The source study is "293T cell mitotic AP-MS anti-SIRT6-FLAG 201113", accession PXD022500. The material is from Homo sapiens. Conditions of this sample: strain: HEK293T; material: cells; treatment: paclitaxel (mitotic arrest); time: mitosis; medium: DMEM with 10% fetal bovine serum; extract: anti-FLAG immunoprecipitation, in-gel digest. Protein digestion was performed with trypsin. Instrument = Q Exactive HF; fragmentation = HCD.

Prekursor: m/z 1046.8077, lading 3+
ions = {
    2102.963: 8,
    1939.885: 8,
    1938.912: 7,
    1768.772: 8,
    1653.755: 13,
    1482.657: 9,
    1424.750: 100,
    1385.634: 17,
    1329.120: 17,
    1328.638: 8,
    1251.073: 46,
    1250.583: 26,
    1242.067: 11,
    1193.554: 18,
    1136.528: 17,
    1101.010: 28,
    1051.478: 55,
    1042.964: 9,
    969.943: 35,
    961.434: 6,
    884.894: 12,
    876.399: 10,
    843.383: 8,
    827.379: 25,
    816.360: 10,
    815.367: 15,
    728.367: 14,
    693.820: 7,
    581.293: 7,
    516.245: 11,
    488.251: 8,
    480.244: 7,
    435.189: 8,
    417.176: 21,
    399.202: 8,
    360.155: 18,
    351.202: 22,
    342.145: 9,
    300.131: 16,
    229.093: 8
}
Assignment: ETFGVNNAVYGID[Carbamidomethyl]AMNPSSRDDFTEFGK - 0.15 or ETFGVNNAVYGIDAM[Carbamidomethyl]NPSSRDDFTEFGK - 0.15 or none of these - 0.70
The peaks do not settle the modification site.
Precursor neutral mass: 3137.401 Da
Interpreted peaks for the first candidate:
300.13  int(NNA)
351.20  y_3
360.16  b_3-H2O
399.20  int(VNNA)
417.18  b_4-H2O
435.19  b_4
480.24  y_4
516.25  b_5-H2O
581.29  y_5
728.37  y_6
815.37  b_8-H2O
816.36  b_8-NH3
843.38  y_7
1385.63  y_12
1482.66  y_13-NH3